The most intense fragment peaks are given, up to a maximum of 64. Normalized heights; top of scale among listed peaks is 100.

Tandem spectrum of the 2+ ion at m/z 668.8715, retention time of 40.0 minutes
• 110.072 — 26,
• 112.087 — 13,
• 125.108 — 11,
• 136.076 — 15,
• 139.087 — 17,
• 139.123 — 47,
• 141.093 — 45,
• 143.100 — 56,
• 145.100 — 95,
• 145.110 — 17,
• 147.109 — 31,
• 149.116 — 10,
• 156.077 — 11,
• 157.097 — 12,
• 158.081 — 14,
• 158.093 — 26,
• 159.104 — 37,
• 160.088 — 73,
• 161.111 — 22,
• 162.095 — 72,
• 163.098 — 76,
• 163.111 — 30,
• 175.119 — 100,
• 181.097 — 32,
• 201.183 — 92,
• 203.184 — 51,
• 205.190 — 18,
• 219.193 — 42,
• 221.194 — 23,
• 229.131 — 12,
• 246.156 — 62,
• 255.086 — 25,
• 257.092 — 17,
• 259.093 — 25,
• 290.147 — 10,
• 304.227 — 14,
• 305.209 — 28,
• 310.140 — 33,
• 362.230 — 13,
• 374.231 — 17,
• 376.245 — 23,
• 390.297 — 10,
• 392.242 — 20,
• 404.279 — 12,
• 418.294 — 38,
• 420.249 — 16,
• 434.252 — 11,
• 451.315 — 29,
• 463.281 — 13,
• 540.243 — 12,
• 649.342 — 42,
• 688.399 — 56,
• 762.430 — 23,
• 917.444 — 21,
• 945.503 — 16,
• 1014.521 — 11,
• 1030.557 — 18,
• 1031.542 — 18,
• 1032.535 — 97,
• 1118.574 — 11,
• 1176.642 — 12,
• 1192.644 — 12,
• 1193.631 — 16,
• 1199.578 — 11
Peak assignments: 112.09: Imm-R-NH3, 158.09: y1-NH3, 175.12: y1, 229.13: y2-NH3, 246.16: y2, 392.24: b1, 463.28: b2, 649.34: b4, 688.40: y6, 762.43: b5, 945.50: y9
Call: [iTRAQ8plex]-SAADLISQ[Deamidated]AR [98%]
Molecular formula: C49[13C]7H97N16[15N]O20 | Calculated mass: 1335.7301 Da | Bonds covered: 6 of 9 | Protein match: Dihydropyrimidinase-related protein 3 (DPYSL3, Q14195) | Residues: 259-268 | Organism: Homo sapiens | Precursor neutral mass: 1335.728 Da | Order not fixed by the main ion series: A3-D4, I6-Q8

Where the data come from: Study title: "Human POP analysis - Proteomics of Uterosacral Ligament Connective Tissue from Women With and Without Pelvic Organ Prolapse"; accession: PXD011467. Species: Homo sapiens. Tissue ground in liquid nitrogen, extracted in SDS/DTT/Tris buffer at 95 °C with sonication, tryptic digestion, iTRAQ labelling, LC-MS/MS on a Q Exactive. Conditions of this sample: material: uterosacral ligament connective tissue. The proteins were cleaved with trypsin. Instrument of acquisition: Q Exactive.